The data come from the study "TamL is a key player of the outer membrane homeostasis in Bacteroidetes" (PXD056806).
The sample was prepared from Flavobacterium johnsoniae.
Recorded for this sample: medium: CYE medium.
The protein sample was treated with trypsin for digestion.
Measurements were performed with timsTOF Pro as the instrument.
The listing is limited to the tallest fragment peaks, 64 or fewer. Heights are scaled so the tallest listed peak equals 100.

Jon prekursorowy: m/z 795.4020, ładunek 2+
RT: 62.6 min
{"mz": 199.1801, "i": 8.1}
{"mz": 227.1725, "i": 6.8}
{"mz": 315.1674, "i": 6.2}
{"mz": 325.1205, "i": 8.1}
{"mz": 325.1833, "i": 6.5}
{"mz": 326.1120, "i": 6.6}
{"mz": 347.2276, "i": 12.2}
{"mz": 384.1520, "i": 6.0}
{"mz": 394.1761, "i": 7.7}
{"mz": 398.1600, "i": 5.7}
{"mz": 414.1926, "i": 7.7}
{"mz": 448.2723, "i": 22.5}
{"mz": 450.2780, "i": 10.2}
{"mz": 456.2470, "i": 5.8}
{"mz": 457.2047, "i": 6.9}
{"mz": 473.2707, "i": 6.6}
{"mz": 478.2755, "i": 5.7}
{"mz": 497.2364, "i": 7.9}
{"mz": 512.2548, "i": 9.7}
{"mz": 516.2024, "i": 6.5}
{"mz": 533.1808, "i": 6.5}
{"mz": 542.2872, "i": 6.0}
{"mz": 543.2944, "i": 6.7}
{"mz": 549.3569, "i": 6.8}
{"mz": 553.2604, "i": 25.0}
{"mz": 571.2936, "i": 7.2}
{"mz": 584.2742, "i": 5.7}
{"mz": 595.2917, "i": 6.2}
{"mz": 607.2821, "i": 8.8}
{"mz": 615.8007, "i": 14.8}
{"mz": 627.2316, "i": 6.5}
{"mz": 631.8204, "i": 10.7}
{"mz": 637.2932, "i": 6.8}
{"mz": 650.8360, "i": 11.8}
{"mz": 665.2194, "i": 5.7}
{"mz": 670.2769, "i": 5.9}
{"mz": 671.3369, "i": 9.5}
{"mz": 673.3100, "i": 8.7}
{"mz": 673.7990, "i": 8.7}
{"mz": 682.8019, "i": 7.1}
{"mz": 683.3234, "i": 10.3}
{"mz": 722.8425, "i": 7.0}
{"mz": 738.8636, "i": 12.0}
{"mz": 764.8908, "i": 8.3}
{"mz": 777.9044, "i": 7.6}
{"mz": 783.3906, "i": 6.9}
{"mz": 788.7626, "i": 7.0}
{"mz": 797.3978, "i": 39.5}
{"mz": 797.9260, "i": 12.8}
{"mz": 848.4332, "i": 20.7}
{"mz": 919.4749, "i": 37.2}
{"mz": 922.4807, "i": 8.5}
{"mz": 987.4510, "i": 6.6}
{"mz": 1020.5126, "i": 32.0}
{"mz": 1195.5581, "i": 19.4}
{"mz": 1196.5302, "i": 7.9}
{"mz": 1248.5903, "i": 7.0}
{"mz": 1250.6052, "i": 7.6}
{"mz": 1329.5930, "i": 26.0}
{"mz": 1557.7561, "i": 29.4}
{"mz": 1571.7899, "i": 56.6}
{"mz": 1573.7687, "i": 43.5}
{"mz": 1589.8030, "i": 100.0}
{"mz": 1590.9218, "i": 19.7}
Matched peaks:
347.23: y_3
448.27: y_4
848.43: y_8
919.47: y_9
1020.51: y_10
1248.59: y_12
738.86: y_14^2
227.17: b_2
456.25: b_4
671.34: b_6
615.80: y_12-18^2
673.31: y_13-18^2
673.80: y_13-17^2
553.26: b_5-17
199.18: a_2
1589.80: precursor
457.20: int(LDNN)
Match: ILDNNTADDAVTTVK
Estimated confidence: confident
Formula: C66H112N18O27 | Precursor mass error: -3.1 ppm | Bond coverage: 9 of 14 | Neutral mass: 1588.789 Da | Peptide ends: one end was not made by the enzyme